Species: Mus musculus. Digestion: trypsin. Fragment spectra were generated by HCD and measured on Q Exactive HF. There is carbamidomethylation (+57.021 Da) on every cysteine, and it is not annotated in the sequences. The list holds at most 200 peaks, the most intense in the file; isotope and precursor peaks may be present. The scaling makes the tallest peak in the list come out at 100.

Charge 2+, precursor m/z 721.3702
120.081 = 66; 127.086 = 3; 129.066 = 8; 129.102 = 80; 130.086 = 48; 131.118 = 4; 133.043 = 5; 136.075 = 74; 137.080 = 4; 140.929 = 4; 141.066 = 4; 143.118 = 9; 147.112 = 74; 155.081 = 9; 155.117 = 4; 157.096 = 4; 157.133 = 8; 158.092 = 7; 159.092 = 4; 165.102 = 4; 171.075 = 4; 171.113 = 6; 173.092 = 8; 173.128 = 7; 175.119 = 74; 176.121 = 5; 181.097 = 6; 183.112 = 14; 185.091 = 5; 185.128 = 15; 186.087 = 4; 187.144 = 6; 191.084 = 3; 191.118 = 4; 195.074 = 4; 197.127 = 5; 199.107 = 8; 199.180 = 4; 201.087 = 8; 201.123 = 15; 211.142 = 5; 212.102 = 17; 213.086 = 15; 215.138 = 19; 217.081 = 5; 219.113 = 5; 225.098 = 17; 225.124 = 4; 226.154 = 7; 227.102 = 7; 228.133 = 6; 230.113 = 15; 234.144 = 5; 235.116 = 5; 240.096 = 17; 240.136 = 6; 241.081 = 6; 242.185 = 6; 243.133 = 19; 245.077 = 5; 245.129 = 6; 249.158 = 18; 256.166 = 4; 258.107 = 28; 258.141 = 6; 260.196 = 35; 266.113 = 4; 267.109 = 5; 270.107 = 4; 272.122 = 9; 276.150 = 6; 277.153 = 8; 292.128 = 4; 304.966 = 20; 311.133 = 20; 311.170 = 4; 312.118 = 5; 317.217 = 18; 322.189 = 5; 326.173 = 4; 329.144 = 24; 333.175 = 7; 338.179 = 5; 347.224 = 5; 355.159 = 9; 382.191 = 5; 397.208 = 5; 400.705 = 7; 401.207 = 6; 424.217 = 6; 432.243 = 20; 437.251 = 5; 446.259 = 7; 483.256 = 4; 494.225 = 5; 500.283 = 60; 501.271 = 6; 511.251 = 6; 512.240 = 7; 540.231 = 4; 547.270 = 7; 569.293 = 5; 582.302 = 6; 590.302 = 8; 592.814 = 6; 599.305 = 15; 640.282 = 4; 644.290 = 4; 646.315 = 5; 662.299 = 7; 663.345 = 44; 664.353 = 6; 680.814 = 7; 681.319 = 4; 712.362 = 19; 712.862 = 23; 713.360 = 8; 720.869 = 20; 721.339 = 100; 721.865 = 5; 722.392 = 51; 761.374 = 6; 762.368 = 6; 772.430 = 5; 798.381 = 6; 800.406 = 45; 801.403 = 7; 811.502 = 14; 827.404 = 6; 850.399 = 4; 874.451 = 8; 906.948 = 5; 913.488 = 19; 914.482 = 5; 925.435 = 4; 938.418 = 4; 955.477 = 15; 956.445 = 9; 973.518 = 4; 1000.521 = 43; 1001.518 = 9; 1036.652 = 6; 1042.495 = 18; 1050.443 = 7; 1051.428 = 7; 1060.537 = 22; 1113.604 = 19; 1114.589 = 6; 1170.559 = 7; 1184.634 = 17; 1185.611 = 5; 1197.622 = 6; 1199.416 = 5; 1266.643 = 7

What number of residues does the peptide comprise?
The peptide has 12 residues.

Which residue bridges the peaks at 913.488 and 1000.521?
Observed difference: 87.033. Matching residue: serine (S). Residue mass: 87.032.

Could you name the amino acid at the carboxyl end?
Arginine, R.

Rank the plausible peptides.
QEALSLHYPIDR
Reliability: confident, 99%

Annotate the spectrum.
136.075 = immonium Y; 137.080 = immonium Y isotope; 158.092 = y1-NH3; 175.119 = y1; 176.121 = y1 isotope; 230.113 = a2; 240.096 = b2-H2O; 241.081 = b2-NH3; 258.107 = b2; 311.133 = b3-H2O; 312.118 = b3-NH3; 326.173 = PID internal; 329.144 = b3; 400.705 = y6++; 401.207 = y6++ isotope; 424.217 = b4-H2O; 483.256 = y4-NH3; 500.283 = y4; 511.251 = b5-H2O; 512.240 = b5-NH3; 646.315 = y5-NH3; 663.345 = y5; 664.353 = y5 isotope; 712.362 = prec-H2O++; 712.862 = prec-NH3++; 713.360 = prec-NH3++ isotope; 762.368 = b7-NH3; 800.406 = y6; 801.403 = y6 isotope; 913.488 = y7; 925.435 = b8-NH3; 1000.521 = y8; 1001.518 = y8 isotope; 1113.604 = y9; 1184.634 = y10

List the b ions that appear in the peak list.
b2 and b3.

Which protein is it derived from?
Actin-related protein T2 (Actrt2, Q9D9L5), residues 66 to 77.

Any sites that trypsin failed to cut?
None present.

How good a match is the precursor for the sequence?
theoretical_mz=721.3753; error=-7.1 ppm.